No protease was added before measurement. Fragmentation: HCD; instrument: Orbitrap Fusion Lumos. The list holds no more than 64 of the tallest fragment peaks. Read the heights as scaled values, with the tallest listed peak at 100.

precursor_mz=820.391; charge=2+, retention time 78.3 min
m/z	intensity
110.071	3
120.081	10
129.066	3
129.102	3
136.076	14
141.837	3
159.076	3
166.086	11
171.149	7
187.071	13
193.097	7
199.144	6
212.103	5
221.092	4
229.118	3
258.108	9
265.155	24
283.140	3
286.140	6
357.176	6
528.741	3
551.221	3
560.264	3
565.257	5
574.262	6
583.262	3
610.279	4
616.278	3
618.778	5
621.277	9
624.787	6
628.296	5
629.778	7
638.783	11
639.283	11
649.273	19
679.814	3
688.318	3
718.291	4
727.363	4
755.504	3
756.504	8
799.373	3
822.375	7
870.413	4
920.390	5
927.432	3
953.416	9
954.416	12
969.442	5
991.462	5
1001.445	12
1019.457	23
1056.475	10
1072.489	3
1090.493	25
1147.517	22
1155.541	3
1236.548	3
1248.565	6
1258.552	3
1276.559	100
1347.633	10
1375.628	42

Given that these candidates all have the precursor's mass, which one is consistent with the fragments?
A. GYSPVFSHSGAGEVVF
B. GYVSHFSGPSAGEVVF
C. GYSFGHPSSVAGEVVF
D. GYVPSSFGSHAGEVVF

C
The matched b and y ions number 11 for A, 11 for B, 13 for C and 11 for D.

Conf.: 0.99
Ions assigned: 166.086 is y1, 265.155 is y2, 221.092 is b2, 649.273 is b6, 920.390 is b9, 1019.457 is b10, 1090.493 is b11, 1147.517 is b12, 574.262 is b12++, 1276.559 is b13, 638.783 is b13++, 1375.628 is b14, 688.318 is b14++, 1001.445 is b10-H2O, 1072.489 is b11-H2O, 565.257 is b12-H2O++, 1258.552 is b13-H2O, 629.778 is b13-H2O++, 193.097 is a2, 621.277 is a6, 991.462 is a10, 1248.565 is a13, 1347.633 is a14, 129.066 is int AG, 159.076 is int GE-CO, 171.149 is int VV-CO, 187.071 is int GE, 199.144 is int VV, 229.118 is int EV, 258.108 is int AGE, 286.140 is int GEV, 357.176 is int VAGE, 110.071 is imm(H), 120.081 is imm(F), 136.076 is imm(Y), 639.283 is b13++ M+1